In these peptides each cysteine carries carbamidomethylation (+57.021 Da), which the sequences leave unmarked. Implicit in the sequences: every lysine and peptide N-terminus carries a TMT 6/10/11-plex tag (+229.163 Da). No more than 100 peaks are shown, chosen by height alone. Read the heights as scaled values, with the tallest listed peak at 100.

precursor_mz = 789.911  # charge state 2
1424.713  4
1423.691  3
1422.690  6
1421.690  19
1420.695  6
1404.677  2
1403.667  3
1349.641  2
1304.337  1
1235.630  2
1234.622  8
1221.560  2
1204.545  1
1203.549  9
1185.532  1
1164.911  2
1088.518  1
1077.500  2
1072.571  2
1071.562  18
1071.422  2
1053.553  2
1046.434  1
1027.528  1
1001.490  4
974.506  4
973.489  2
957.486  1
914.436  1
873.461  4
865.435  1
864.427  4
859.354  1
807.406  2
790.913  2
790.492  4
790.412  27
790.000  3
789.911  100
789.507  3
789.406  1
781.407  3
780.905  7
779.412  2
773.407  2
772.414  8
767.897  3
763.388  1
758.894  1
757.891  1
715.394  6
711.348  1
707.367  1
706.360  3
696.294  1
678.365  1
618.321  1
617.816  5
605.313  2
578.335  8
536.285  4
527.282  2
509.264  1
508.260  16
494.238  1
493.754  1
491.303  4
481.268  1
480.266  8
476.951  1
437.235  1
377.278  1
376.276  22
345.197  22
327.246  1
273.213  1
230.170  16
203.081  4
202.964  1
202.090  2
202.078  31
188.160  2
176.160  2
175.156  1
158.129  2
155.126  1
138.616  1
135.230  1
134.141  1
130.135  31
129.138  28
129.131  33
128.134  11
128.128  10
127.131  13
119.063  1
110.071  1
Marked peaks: y1+ +K at 376.276, y2+ +D at 491.303, y3+ +S at 578.335, y4+ +H at 715.394, y5+ +G at 772.414, y6+ +T at 873.461, y6++ at 437.235, y7+ +T at 974.506, y8+ +P at 1071.562, y8++ at 536.285, y9+ +Y at 1234.622, y9++ at 617.816, b1+ +D at 345.197, b2+ +Y at 508.260, b3+ +P at 605.313, b4+ +T at 706.360, b5+ +T at 807.406, b6+ +G at 864.427, b7+ +H at 1001.490, b8+ +S at 1088.518, b9+ +D at 1203.549, y7-NH3+ at 957.486, y8-H2O+ at 1053.553, y8-H2O++ at 527.282, b9-H2O+ at 1185.532, a2+ at 480.266, a4+ at 678.365, a5+ at 779.412, a7+ at 973.489, parent-H2O++ at 780.905, parent++ at 789.911, int(PTTGH) at 494.238, H immonium at 110.071, whole tag at 230.170, reporter at 127.131, reporter at 128.128, reporter at 128.134, reporter at 129.131, reporter at 129.138, reporter at 130.135, y1+ isotope at 377.278, a2+ isotope at 481.268, b2+ isotope at 509.264, y9++ isotope at 618.321, b4+ isotope at 707.367, parent-H2O++ isotope at 781.407, parent++ isotope at 790.412, parent++ 2nd isotope at 790.913, b6+ isotope at 865.435, y8+ isotope at 1072.571, b9+ isotope at 1204.545, y9+ isotope at 1235.630
Rank 1: DYPTTGHSDK
Estimated probability: 0.99
Modifications: only the fixed ones; Monoisotopic mass: 1577.8091 Da; Share of listed intensity explained: 78%; Bond coverage: 9 of 9; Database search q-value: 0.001; Measured neutral mass: 1577.807 Da

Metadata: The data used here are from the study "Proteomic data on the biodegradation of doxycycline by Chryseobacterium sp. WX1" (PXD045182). organism=Chryseobacterium sp. P567. Experimental condition: strain: WX1; material: cells; time: 24 h; medium: doxycycline degradation medium. Enzyme used for proteolysis: trypsin. Acquisition details: instrument Orbitrap Exploris 480, fragmentation HCD.